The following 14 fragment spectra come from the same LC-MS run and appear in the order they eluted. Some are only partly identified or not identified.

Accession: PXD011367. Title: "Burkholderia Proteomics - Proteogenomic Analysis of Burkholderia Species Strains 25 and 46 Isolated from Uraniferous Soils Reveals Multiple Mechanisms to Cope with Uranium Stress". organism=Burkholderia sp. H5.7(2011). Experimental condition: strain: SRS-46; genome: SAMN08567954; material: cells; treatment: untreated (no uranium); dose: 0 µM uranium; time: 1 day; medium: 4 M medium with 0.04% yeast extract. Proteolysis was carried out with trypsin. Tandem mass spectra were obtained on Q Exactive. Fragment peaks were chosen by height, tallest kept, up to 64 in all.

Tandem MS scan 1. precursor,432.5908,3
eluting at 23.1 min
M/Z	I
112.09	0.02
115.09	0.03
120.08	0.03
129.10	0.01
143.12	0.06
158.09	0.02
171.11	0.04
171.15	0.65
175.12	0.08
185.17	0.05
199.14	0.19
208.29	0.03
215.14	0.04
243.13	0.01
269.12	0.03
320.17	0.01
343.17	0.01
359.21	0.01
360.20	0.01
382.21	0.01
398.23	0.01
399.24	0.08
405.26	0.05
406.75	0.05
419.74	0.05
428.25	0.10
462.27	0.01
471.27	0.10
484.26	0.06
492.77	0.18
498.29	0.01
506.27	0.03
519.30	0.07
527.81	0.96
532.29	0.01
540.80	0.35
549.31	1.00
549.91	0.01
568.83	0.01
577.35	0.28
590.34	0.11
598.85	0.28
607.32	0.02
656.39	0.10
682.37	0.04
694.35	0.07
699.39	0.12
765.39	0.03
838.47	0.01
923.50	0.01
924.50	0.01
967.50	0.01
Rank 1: VVIERPAK(carb)NAR
Confidence in the match: 0.55
Other possibilities: something unlisted - 0.45
Peak labels: 175.12 (y1) | 360.20 (y3) | 699.39 (y6) | 428.25 (y7²⁺) | 492.77 (y8²⁺) | 549.31 (y9²⁺) | 598.85 (y10²⁺) | 199.14 (b2) | 158.09 (y1-NH3) | 343.17 (y3-NH3) | 682.37 (y6-NH3) | 838.47 (y7-NH3) | 419.74 (y7-NH3²⁺) | 967.50 (y8-NH3) | 484.26 (y8-NH3²⁺) | 540.80 (y9-NH3²⁺) | 590.34 (y10-NH3²⁺) | 171.15 (a2) | 215.14 (IE-CO internal) | 243.13 (IE internal) | 399.24 (IER internal) | 112.09 (R-NH3 immonium)

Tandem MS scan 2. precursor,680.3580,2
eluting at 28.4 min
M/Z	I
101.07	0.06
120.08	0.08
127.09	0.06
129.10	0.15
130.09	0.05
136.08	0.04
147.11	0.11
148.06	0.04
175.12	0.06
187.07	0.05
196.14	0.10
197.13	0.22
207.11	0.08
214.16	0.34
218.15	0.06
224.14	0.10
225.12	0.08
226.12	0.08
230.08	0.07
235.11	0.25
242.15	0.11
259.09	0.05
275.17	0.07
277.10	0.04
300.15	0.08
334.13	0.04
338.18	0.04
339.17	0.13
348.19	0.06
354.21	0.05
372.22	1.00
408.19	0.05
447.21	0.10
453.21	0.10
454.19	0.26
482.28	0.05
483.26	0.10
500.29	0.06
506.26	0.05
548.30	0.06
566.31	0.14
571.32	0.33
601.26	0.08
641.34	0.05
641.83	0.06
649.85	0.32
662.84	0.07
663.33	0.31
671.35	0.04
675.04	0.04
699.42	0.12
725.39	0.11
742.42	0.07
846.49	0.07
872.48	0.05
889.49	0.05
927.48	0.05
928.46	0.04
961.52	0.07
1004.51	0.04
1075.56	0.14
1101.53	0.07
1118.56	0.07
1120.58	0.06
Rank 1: QLNDFK(carb)AQPGAK
Confidence in the match: 0.90
Other possibilities: none found
Monoisotopic mass: 1358.6943 Da; Precursor error: +5.3 ppm; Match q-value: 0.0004
Peak labels: 147.11 (y1) | 218.15 (y2) | 275.17 (y3) | 372.22 (y4) | 500.29 (y5) | 571.32 (y6) | 742.42 (y7) | 889.49 (y8) | 1004.51 (y9) | 1118.56 (y10) | 242.15 (b2) | 129.10 (y1-H2O) | 130.09 (y1-NH3) | 354.21 (y4-H2O) | 483.26 (y5-NH3) | 725.39 (y7-NH3) | 1101.53 (y10-NH3) | 224.14 (b2-H2O) | 225.12 (b2-NH3) | 338.18 (b3-H2O) | 339.17 (b3-NH3) | 453.21 (b4-H2O) | 454.19 (b4-NH3) | 601.26 (b5-NH3) | 101.07 (a1) | 214.16 (a2) | 671.35 (precursor-H2O²⁺) | 226.12 (QP internal) | 230.08 (ND internal) | 120.08 (F immonium)

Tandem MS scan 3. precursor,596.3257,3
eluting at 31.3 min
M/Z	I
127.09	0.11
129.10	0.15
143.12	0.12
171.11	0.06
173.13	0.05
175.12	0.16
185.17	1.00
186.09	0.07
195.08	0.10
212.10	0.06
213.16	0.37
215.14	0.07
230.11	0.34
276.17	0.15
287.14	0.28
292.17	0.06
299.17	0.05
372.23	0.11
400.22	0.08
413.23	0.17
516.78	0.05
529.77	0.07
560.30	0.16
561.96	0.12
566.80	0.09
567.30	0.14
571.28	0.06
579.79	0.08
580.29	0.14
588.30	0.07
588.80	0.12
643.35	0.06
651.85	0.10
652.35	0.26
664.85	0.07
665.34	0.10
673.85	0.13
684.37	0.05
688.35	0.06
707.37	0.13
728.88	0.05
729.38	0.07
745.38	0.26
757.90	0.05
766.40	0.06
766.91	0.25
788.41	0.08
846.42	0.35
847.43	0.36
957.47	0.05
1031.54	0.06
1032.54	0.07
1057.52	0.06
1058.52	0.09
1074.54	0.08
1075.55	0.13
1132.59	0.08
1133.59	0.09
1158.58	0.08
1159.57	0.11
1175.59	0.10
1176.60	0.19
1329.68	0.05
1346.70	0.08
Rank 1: (carb)-VITQGITGKTGQFHTR
Confidence in the match: 0.60
Other possibilities: VITQGITGK(carb)TGQFHTR - 0.25; something unlisted - 0.15
The fragments leave the site open.
Peak labels, taking the likeliest candidate: 175.12 (y1) | 276.17 (y2) | 413.23 (y3) | 560.30 (y4) | 688.35 (y5) | 745.38 (y6) | 846.42 (y7) | 1031.54 (y9) | 1132.59 (y10) | 566.80 (y10²⁺) | 651.85 (y12²⁺) | 766.40 (y14²⁺) | 707.37 (y13-NH3²⁺) | 287.14 (TQG internal) | 299.17 (QGI internal) | 400.22 (ITQG internal) | 847.43 (y7 iso1) | 1032.54 (y9 iso1) | 1133.59 (y10 iso1)

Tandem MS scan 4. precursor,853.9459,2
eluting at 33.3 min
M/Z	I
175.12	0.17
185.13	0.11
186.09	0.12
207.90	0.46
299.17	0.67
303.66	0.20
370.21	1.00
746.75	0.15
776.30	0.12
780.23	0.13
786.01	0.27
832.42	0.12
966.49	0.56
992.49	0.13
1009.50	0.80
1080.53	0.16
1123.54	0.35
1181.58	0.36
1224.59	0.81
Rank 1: ALNAITNPTTNSYK(carb)R
Confidence in the match: 0.80
Other possibilities: something unlisted - 0.20
Peak labels: 175.12 (y1) | 1009.50 (y8) | 1123.54 (y9) | 1224.59 (y10) | 185.13 (b2) | 299.17 (b3) | 370.21 (b4) | 992.49 (y8-NH3) | 1181.58 (b12-NH3) | 186.09 (NA internal)

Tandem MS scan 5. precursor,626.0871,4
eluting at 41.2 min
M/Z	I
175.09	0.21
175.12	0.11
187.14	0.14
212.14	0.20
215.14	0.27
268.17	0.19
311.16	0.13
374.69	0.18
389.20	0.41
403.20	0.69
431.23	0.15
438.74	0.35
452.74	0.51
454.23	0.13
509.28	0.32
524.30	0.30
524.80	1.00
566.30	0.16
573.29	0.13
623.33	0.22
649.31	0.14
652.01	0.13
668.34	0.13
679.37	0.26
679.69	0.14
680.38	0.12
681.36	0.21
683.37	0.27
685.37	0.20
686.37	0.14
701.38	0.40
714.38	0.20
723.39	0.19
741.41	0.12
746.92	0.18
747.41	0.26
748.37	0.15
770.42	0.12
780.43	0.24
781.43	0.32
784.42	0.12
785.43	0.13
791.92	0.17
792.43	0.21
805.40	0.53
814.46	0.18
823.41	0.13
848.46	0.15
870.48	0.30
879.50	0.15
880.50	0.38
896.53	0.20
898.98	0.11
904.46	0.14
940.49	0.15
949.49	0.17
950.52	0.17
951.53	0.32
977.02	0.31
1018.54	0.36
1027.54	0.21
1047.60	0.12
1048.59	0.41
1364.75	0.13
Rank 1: GVGPNKDHVLLDLSHIGAETIM(cam)K
Confidence in the match: 0.25
Other possibilities: GVGPNKDHVLLDLSHIGAE(cam)TIMK - 0.10; something unlisted - 0.65
The fragments leave the site open.
Peak labels, taking the likeliest candidate: 668.34 (b7) | 805.40 (b8) | 403.20 (b8²⁺) | 904.46 (b9) | 452.74 (b9²⁺) | 509.28 (b10²⁺) | 623.33 (b12²⁺) | 723.39 (b14²⁺) | 791.92 (b15²⁺) | 848.46 (b16²⁺) | 977.02 (b19²⁺) | 1027.54 (b20²⁺) | 431.23 (y3-NH3) | 714.38 (b14-H2O²⁺) | 1018.54 (b20-H2O²⁺)

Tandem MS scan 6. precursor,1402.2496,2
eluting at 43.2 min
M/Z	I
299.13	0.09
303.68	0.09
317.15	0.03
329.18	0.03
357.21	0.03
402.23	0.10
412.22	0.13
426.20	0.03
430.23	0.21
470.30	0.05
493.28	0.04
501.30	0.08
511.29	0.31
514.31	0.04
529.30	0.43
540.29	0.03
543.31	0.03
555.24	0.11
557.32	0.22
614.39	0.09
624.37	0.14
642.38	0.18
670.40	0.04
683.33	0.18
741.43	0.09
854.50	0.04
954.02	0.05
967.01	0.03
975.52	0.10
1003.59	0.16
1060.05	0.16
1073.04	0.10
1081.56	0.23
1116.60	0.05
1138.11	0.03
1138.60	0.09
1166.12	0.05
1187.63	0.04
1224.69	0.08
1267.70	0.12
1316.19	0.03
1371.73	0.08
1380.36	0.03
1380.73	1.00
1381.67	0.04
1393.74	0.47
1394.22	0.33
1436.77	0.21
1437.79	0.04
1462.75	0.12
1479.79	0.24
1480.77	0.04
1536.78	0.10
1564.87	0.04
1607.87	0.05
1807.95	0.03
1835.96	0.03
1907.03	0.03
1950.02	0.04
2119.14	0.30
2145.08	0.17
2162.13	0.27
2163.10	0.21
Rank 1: TASGIVIPDAAAEKPDQGEVLAIGPGK(carb)R
Confidence in the match: 0.65
Other possibilities: something unlisted - 0.35
Peak labels: 557.32 (y5) | 670.40 (y6) | 741.43 (y7) | 854.50 (y8) | 1267.70 (y12) | 1479.79 (y14) | 1607.87 (y15) | 1807.95 (y17) | 975.52 (y19²⁺) | 2162.13 (y21) | 1081.56 (y21²⁺) | 1138.11 (y22²⁺) | 1187.63 (y23²⁺) | 1316.19 (y26²⁺) | 317.15 (b4) | 430.23 (b5) | 529.30 (b6) | 642.38 (b7) | 1536.78 (b16) | 1950.02 (b20) | 540.29 (y5-NH3) | 1462.75 (y14-NH3) | 967.01 (y19-NH3²⁺) | 2145.08 (y21-NH3) | 1073.04 (y21-NH3²⁺) | 299.13 (b4-H2O) | 412.22 (b5-H2O) | 511.29 (b6-H2O) | 624.37 (b7-H2O) | 402.23 (a5) | 501.30 (a6) | 614.39 (a7) | 1393.74 (precursor-NH3²⁺) | 329.18 (AEK internal) | 357.21 (SGIV internal) | 555.24 (PDAAAE internal)

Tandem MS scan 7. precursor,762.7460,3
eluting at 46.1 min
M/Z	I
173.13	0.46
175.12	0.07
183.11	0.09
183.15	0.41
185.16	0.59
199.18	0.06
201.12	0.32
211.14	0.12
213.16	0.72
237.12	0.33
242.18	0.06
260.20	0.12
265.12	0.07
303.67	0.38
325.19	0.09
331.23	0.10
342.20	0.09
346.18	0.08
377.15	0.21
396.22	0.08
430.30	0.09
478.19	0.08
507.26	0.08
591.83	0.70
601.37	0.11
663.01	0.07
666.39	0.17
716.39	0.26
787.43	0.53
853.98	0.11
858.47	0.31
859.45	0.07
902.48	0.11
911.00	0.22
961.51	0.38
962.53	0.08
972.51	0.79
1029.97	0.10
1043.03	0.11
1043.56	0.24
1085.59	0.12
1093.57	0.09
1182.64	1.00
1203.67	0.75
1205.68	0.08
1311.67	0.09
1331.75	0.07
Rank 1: VTYTDNFIKPNYTANLVAIK picked at isotope +1
Confidence in the match: 0.90
Other possibilities: none found
Monoisotopic mass: 2284.2103 Da; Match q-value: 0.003
Peak labels: 260.20 (y2) | 331.23 (y3) | 430.30 (y4) | 1203.67 (y11) | 1331.75 (y12) | 666.39 (y12²⁺) | 911.00 (y16²⁺) | 961.51 (y17²⁺) | 1093.57 (y19²⁺) | 201.12 (b2) | 242.18 (y2-H2O) | 902.48 (y16-NH3²⁺) | 183.11 (b2-H2O) | 346.18 (b3-H2O) | 173.13 (a2) | 377.15 (DNF internal) | 478.19 (TDNF internal)

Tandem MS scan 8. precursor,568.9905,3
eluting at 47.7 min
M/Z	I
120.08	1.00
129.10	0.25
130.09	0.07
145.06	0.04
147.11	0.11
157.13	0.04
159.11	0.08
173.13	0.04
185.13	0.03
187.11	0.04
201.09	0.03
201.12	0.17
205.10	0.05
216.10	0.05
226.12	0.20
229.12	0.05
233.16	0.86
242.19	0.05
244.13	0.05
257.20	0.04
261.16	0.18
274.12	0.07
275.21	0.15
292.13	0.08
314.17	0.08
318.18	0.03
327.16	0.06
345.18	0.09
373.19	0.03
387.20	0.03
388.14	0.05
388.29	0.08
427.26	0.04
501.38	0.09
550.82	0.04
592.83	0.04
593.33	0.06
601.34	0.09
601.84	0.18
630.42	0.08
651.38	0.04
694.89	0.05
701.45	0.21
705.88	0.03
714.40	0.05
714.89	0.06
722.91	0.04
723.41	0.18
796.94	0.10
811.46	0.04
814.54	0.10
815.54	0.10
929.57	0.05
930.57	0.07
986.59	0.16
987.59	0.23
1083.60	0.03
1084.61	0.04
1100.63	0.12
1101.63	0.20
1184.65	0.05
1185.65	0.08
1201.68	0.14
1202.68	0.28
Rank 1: no peptide assigned

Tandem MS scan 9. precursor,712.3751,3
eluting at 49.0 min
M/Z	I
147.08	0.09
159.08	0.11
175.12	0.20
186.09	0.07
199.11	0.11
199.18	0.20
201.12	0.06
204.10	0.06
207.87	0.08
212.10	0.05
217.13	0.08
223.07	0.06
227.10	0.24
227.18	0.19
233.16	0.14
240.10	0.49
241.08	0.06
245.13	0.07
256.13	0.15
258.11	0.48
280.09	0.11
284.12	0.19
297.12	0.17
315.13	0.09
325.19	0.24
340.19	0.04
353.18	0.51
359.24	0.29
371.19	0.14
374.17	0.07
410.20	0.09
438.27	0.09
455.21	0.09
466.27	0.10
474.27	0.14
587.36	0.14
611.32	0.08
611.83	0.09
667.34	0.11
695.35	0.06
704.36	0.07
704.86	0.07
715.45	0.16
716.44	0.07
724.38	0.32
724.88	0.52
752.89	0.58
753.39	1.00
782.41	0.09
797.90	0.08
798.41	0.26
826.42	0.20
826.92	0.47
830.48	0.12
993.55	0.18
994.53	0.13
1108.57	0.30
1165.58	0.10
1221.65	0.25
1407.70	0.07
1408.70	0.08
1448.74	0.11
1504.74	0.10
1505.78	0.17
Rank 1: EQIIFPE(cam)IDYDKIDALR
Confidence in the match: 0.90
Other possibilities: none found
Monoisotopic mass: 2134.0946 Da; Precursor error: +4.1 ppm; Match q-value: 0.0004
Peak labels: 175.12 (y1) | 359.24 (y3) | 474.27 (y4) | 587.36 (y5) | 715.45 (y6) | 830.48 (y7) | 993.55 (y8) | 1108.57 (y9) | 1221.65 (y10) | 611.32 (y10²⁺) | 1407.70 (y11) | 704.36 (y11²⁺) | 752.89 (y12²⁺) | 826.42 (y13²⁺) | 258.11 (b2) | 371.19 (b3) | 695.35 (y11-H2O²⁺) | 994.53 (y16-H2O²⁺) | 240.10 (b2-H2O) | 241.08 (b2-NH3) | 353.18 (b3-H2O) | 466.27 (b4-H2O) | 199.18 (II-CO internal) | 217.13 (FP-CO internal) | 227.18 (II internal) | 245.13 (FP internal) | 256.13 (PE(cam)-CO internal) | 284.12 (PE(cam) internal) | 611.83 (y10²⁺ iso1) | 704.86 (y11²⁺ iso1) | 753.39 (y12²⁺ iso1) | 1408.70 (y11 iso1)

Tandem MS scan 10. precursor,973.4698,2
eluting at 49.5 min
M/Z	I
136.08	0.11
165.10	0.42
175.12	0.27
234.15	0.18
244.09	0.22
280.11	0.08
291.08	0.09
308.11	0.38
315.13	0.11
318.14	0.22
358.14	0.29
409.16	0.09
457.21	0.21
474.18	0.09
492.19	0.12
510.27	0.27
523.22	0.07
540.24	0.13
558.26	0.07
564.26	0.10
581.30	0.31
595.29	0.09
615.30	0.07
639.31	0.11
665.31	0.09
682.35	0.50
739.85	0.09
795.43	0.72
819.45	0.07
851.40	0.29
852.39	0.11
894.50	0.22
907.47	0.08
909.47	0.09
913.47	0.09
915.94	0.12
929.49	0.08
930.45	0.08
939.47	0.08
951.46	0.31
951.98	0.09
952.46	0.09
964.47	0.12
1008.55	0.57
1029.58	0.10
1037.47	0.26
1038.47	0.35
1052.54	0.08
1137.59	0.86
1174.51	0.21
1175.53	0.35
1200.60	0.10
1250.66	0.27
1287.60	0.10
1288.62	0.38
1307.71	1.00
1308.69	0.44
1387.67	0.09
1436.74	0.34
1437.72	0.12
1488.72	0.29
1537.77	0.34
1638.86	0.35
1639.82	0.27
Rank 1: unidentified

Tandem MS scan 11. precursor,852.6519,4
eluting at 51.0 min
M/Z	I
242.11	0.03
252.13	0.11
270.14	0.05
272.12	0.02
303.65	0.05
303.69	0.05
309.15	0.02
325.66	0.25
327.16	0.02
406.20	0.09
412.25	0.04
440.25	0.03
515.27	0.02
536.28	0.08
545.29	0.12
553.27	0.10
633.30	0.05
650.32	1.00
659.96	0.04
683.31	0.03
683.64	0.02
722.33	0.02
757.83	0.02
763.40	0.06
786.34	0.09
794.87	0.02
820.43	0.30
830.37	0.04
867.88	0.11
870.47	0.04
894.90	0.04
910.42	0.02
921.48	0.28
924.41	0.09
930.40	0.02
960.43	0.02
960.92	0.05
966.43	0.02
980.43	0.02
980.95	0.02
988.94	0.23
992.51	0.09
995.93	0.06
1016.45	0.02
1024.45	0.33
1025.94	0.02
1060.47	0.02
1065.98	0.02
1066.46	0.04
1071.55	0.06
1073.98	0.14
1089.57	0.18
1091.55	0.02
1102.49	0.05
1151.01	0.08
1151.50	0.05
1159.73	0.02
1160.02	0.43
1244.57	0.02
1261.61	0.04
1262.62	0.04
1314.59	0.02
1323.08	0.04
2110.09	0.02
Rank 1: STAEGETGH(cam)AHGHLEYLEAVGDPATGLPFGSSR
Confidence in the match: 0.10
Other possibilities: STAEGETGHAH(cam)GHLEYLEAVGDPATGLPFGSSR - 0.10; STAEGETGHAHGH(cam)LEYLEAVGDPATGLPFGSSR - 0.10; something unlisted - 0.70
The fragments leave the site open.
Peak labels, taking the likeliest candidate: 406.20 (y4) | 553.27 (y5) | 650.32 (y6) | 325.66 (y6²⁺) | 763.40 (y7) | 820.43 (y8) | 921.48 (y9) | 992.51 (y10) | 1089.57 (y11) | 545.29 (y11²⁺) | 1261.61 (y13) | 786.34 (b15²⁺) | 867.88 (b16²⁺) | 924.41 (b17²⁺) | 988.94 (b18²⁺) | 1024.45 (b19²⁺) | 683.31 (b19³⁺) | 1073.98 (b20²⁺) | 1102.49 (b21²⁺) | 1160.02 (b22²⁺) | 1323.08 (b26²⁺) | 633.30 (y6-NH3) | 1071.55 (y11-H2O) | 536.28 (y11-H2O²⁺) | 1244.57 (y13-NH3) | 242.11 (b3-H2O) | 1151.01 (b22-H2O²⁺) | 252.13 (PAT-H2O internal) | 270.14 (PAT internal) | 272.12 (VGD internal) | 327.16 (PATG internal) | 440.25 (PATGL internal) | 1262.62 (y13 iso1)

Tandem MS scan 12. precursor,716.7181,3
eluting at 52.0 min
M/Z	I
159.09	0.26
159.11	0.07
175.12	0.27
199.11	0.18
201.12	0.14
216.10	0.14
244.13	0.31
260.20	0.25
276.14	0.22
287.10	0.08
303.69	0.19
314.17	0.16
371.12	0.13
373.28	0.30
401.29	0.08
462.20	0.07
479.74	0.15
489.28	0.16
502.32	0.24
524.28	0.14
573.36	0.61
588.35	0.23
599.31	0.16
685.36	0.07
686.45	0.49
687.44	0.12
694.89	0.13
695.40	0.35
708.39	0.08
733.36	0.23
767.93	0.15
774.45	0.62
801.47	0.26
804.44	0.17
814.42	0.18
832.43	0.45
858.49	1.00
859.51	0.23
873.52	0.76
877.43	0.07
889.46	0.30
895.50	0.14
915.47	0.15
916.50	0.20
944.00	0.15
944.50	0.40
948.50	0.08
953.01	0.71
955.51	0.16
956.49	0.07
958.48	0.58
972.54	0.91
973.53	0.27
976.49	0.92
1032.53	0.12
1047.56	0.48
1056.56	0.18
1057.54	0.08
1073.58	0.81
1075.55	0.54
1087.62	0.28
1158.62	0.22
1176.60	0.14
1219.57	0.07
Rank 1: no reliable match

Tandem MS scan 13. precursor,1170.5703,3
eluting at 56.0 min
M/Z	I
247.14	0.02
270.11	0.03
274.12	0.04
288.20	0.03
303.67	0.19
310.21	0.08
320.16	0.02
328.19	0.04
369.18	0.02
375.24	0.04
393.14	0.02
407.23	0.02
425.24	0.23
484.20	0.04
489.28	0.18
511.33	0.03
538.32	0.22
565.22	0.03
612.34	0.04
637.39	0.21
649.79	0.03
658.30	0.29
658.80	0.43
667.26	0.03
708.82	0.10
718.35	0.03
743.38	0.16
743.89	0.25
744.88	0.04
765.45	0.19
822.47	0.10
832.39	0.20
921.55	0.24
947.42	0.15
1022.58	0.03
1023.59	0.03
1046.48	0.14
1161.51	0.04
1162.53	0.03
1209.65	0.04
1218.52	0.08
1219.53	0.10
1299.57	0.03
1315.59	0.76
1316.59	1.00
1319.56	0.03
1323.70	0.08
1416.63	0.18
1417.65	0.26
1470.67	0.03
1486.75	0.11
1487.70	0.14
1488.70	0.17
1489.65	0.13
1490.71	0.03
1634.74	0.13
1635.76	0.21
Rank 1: PIVDLVQGVTADNYFGSVFATPGDVDNNDNSLR
Confidence in the match: 0.99
Other possibilities: none found
Monoisotopic mass: 3508.6747 Da; Precursor error: +4.1 ppm; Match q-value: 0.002
Peak labels: 288.20 (y2) | 375.24 (y3) | 489.28 (y4) | 718.35 (y6) | 832.39 (y7) | 947.42 (y8) | 1046.48 (y9) | 1161.51 (y10) | 1218.52 (y11) | 1315.59 (y12) | 658.30 (y12²⁺) | 1416.63 (y13) | 708.82 (y13²⁺) | 1634.74 (y15) | 310.21 (b3) | 425.24 (b4) | 538.32 (b5) | 637.39 (b6) | 765.45 (b7) | 822.47 (b8) | 921.55 (b9) | 1022.58 (b10) | 649.79 (y12-NH3²⁺) | 1470.67 (y14-NH3) | 407.23 (b4-H2O) | 247.14 (VF internal) | 270.11 (PGD internal) | 320.16 (FAT internal) | 328.19 (IVD internal) | 369.18 (PGDV internal) | 393.14 (DNY internal) | 484.20 (PGDVD internal) | 658.80 (y12²⁺ iso1) | 1023.59 (b10 iso1) | 1316.59 (y12 iso1) | 1417.65 (y13 iso1) | 1635.76 (y15 iso1)

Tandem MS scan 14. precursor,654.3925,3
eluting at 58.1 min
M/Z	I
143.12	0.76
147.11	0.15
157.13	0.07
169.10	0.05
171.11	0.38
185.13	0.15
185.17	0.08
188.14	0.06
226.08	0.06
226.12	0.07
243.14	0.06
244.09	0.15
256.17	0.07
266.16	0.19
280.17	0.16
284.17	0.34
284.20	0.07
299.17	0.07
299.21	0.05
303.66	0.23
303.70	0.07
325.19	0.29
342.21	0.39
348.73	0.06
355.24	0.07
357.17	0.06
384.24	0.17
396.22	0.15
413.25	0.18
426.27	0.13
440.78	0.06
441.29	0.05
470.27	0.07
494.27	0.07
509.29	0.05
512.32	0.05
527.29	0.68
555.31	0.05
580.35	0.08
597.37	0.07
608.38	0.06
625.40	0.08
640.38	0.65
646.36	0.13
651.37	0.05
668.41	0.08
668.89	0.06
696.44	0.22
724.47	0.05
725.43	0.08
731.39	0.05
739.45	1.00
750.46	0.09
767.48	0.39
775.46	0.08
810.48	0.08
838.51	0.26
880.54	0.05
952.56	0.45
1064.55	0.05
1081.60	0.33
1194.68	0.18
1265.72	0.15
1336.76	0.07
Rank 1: (carb)-AVKAVLAALENVVLGSVHK
Confidence in the match: 0.55
Other possibilities: AVK(carb)AVLAALENVVLGSVHK - 0.30
The fragments leave the site open.
Peak labels, taking the likeliest candidate: 147.11 (y1) | 284.17 (y2) | 470.27 (y4) | 527.29 (y5) | 640.38 (y6) | 739.45 (y7) | 838.51 (y8) | 952.56 (y9) | 1081.60 (y10) | 1194.68 (y11) | 1265.72 (y12) | 1336.76 (y13) | 668.89 (y13²⁺) | 725.43 (y14²⁺) | 810.48 (y16²⁺) | 342.21 (b3) | 413.25 (b4) | 512.32 (b5) | 625.40 (b6) | 696.44 (b7) | 348.73 (b7²⁺) | 767.48 (b8) | 384.24 (b8²⁺) | 440.78 (b9²⁺) | 266.16 (y2-H2O) | 509.29 (y5-H2O) | 325.19 (b3-NH3) | 396.22 (b4-NH3) | 608.38 (b6-NH3) | 750.46 (b8-NH3) | 143.12 (AV-CO internal) | 157.13 (LA-CO internal) | 171.11 (AV internal) | 185.13 (LA internal) | 226.08 (EN-H2O internal) | 243.14 (LE internal) | 244.09 (EN internal) | 256.17 (LAA internal) | 299.21 (VKA internal) | 355.24 (AVLA internal) | 357.17 (LEN internal) | 426.27 (NVVL internal)